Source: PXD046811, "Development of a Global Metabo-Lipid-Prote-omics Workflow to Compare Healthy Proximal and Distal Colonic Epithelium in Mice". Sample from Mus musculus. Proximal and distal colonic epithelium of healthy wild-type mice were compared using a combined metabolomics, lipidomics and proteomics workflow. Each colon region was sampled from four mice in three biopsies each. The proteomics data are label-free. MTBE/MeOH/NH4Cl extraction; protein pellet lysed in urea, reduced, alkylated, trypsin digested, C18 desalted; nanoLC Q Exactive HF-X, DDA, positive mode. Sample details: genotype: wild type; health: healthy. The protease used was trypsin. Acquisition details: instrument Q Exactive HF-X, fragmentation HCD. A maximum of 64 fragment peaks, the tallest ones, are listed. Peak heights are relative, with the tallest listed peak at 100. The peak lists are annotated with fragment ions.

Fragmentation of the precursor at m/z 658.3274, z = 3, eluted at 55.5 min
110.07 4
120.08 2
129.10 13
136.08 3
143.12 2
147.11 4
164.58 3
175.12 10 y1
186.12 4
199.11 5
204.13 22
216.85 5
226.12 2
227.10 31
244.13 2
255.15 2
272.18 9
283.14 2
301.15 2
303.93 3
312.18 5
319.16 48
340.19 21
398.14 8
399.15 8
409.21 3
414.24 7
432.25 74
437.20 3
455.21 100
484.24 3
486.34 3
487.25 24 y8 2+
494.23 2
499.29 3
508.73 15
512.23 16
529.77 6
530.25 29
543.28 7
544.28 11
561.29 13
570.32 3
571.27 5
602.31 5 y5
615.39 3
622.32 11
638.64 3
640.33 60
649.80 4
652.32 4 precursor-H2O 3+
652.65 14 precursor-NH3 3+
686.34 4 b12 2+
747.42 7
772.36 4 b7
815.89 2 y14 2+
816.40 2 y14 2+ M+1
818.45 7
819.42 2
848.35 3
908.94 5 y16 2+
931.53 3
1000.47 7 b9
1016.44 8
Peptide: RGESLDNLDSQRPGSWR
Match confidence: fairly high, 90%
Mods: none
Monoisotopic mass: 1971.9511 Da
Explained intensity: 12%
Bond coverage: 6 of 16
Source protein: LIM domain only 7 (Lmo7, A0AAQ4VMW3)
Protein positions: 1544-1560
Neutral mass: 1971.960 Da
Residues the ladder does not order: G2-E3, S4-N7, L8-D9, S10-R12, P13-W16